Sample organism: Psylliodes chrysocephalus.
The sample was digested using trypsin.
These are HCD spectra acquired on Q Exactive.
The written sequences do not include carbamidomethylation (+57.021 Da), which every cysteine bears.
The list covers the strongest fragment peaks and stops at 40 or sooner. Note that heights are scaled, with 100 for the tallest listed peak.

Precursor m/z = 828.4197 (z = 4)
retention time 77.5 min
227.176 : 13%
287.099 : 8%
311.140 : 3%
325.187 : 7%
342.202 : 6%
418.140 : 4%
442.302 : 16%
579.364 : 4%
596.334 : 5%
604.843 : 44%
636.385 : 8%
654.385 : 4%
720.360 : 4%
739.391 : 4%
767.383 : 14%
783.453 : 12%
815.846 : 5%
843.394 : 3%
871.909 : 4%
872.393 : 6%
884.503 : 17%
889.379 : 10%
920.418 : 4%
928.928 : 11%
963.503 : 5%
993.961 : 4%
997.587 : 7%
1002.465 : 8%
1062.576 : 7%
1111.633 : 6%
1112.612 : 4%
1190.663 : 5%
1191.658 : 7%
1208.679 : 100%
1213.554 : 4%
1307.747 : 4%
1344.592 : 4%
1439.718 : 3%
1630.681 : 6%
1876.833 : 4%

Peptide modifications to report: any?
Negative.

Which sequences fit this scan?
LLDNGADYLHLDVMDGNFVPNLTFGHPVVK
Posterior probability: 99%
Lower-ranked matches: none close

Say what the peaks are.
{"b(2)": 227.18, "internal-DNG": 287.10, "internal-PNL": 325.19, "b(3)": 342.20, "internal-MDGN": 418.14, "y(4)": 442.30, "y(5)": 579.36, "y(11)-17(2+)": 596.33, "y(11)(2+)": 604.84, "y(6)": 636.39, "y(12)(2+)": 654.39, "b(13)(2+)": 720.36, "y(7)": 783.45, "b(15)(2+)": 843.39, "b(16)(2+)": 871.91, "y(8)": 884.50, "b(17)-17(2+)": 920.42, "b(17)(2+)": 928.93, "b(18)-17(2+)": 993.96, "y(9)": 997.59, "b(18)(2+)": 1002.47, "y(10)": 1111.63, "y(11)-18": 1190.66, "y(11)-17": 1191.66, "y(11)": 1208.68, "y(12)": 1307.75, "b(13)": 1439.72}

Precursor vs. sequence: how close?
Error in ppm: +0.1 (calculated m/z 828.4196).

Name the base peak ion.
The ion y(11) accounts for m/z 1208.679: the last 11 residues (PNLTFGHPVVK), charge 1+.

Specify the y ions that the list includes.
y4, y5, y6, y7, y8, y9, y10, y11 and y12.